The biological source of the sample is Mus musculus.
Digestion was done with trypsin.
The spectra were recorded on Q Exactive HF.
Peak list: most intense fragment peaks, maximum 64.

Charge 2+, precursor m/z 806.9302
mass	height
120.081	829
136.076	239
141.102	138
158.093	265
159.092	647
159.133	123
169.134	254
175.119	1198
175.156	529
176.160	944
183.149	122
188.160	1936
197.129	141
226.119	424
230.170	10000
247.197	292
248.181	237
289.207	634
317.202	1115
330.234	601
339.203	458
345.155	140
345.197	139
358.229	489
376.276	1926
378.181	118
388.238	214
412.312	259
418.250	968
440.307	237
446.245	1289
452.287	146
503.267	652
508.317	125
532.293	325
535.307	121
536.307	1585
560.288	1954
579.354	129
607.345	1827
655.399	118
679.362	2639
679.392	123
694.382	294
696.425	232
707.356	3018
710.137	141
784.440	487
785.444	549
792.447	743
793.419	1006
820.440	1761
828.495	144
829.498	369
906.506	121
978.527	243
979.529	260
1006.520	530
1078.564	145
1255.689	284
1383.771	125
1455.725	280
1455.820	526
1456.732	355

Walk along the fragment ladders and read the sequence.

The precursor ion (m/z 806.9302, charge 2+) has a neutral mass of 1611.846 Da.

y ions, from the C-terminus, starting at water plus a proton (19.018):
y1 376.276: +357.258 = K(+229.16)
y2 536.307: +160.031 = C(+57.02)
y3 607.345: +71.038 = A
y4 793.419: +186.074 = W
y5 906.506: +113.087 = L/I
Remaining mass between the last y ion and MH+: 706.35 = a gap (residues unknown)

b-ion series, N-terminus onward, starting at 1.007 (a proton):
b1 317.202: +316.195 = S with the terminal +229.16
b2 446.245: +129.043 = E
b3 503.267: +57.022 = G
b4 560.288: +57.021 = G
b5 707.356: +147.068 = F
b6 820.440: +113.084 = L/I
b7 1006.520: +186.080 = W
From: last b ion; to: whole peptide (MH+ - H2O); difference: 588.32 = a gap (residues unknown)

The matched peptide is [+229.1629]-SEGGFIWAC[+57.0215]K[+229.1629], calculated mass 1611.848 Da. The steps do not tell L from I, so the letters chosen there are not shown by the ladders.

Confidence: secure, 99%
Annotated peaks:
- tag ion, 230.170
- b5, 707.356
- a5, 679.362
- b4, 560.288
- y1, 376.276
- y3, 607.345
- b6, 820.440
- y2, 536.307
- b2, 446.245
- b1, 317.202
- y4, 793.419
- a2, 418.250
- immonium F, 120.081
- a6, 792.447
- b3, 503.267
- immonium W, 159.092
- a1, 289.207
- b7, 1006.520
- a4, 532.293
- a7 13C, 979.529
- a7, 978.527
- y5, 906.506